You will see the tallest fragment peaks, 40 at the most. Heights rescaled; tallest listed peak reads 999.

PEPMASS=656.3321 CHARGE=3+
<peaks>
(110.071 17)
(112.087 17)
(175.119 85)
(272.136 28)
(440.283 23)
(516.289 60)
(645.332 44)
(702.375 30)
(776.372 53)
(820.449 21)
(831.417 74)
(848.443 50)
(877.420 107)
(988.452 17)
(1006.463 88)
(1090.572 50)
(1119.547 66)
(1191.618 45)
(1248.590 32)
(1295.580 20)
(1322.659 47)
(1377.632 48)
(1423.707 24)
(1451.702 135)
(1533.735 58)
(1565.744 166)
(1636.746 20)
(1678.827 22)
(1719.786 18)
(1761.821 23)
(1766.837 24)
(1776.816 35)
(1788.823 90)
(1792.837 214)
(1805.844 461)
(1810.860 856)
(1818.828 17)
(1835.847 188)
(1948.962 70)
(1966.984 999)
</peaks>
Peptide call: [+304.2071]-EREEIETMENLNR, probability 99%
Modifications: a TMTpro tag on the N-terminus
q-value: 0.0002
Protein: Adenylate cyclase type 2 (Adcy2, P26769)
Location: 840-852
Taxon: Rattus norvegicus
Order not shown by the fragments: none
Peak identities: 175.119 y(1), 516.289 y(4), 645.332 y(5), 776.372 y(6), 877.420 y(7), 1006.463 y(8), 1119.547 y(9), 1248.590 y(10), 1377.632 y(11), 1533.735 y(12), 848.443 b(4), 1090.572 b(6), 1191.618 b(7), 1322.659 b(8), 1451.702 b(9), 1565.744 b(10), 1678.827 b(11), 272.136 y(2)-NH3, 988.452 y(8)-H2O, 702.375 b(3)-NH3, 831.417 b(4)-NH3, 820.449 a(4), 1423.707 a(9), 1966.984 precursor, 112.087 Imm-R-NH3

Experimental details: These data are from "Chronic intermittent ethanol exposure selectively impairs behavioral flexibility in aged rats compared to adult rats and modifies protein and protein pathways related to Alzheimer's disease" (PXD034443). Material from Rattus norvegicus was analysed. Recorded for this sample: material: hippocampus; time: young adult (8 weeks old at start); tmt mix: ethanol gavage and water gavage rats; fraction: 2. Cleaved with trypsin. Measured on Q Exactive HF.